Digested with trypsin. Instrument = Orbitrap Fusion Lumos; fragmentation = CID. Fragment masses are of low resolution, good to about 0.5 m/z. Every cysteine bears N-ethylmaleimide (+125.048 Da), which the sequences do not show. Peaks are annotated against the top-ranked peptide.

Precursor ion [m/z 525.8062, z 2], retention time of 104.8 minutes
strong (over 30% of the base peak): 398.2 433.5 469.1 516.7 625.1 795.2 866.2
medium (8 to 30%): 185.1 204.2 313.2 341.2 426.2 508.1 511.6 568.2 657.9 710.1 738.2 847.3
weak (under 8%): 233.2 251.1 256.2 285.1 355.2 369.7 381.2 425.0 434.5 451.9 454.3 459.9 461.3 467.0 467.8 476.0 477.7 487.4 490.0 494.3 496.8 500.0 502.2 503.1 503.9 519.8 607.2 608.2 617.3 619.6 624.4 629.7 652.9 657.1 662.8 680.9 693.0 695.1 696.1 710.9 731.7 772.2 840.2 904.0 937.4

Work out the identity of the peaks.
204.2 (y2), 341.2 (y3), 454.3 (y4), 568.2 (y5), 625.1 (y6), 738.2 (y7), 795.2 (y8), 398.2 (y8++), 866.2 (y9), 433.5 (y9++), 937.4 (y10), 469.1 (y10++), 185.1 (b2), 256.2 (b3), 426.2 (b5), 710.1 (b8), 847.3 (b9), 285.1 (a4), 313.2 (b4 or y6++), 516.7 (prec-H2O++)

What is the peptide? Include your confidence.
LAAGIGNIHGK
Match confidence: 99%